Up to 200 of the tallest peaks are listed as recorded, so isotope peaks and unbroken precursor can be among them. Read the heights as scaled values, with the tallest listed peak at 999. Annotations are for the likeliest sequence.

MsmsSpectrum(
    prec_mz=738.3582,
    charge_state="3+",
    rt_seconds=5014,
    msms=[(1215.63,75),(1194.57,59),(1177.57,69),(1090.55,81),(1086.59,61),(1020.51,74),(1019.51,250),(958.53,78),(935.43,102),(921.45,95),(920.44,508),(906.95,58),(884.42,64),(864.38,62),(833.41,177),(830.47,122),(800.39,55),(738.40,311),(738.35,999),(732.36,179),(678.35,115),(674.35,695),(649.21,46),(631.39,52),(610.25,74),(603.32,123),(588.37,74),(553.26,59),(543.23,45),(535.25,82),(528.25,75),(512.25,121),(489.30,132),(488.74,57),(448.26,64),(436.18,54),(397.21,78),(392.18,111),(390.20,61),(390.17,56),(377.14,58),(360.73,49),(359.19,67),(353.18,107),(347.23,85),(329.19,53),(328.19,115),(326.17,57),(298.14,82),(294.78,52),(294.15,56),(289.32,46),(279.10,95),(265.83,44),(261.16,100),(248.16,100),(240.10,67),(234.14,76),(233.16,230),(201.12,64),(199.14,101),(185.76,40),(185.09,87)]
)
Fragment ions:
603.32  y6
732.36  y7
833.41  y8
920.44  y9
1019.51  y10
1090.55  y11
1177.57  y12
298.14  b3
553.26  b6
1194.57  b13
535.25  b6-H2O
326.17  PVE internal
353.18  APSP internal
359.19  AVST internal
397.21  APVE internal
921.45  y9 13C
1020.51  y10 13C
Match: EAPSPAPVEASSAVSTENGSGIR
Reliability: 90%
Close rivals: nothing close
Mods: none | Backbone bonds with an ion: 9 of 22 | Protein match: Uncharacterized protein (CT1940, Q8KB51) | Location: 450-472 | Organism: Chlorobaculum tepidum | Stretches of unproven order: E1-P3, S4-A6, P7-S11, N18-R23
Likely interfering peptide: FLEQQNQVLQTK (2+, m/z 738.40): y2 248.16, b2 261.16, b3 390.20, y4 489.30, y5 588.37, y7 830.47, y8 958.53, y9 1086.59, y10 1215.63

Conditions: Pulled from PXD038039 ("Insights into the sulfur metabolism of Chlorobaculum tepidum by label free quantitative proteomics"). Organism of origin: Chlorobaculum tepidum TLS. The sample was digested using trypsin. Note that fragmentation was by HCD.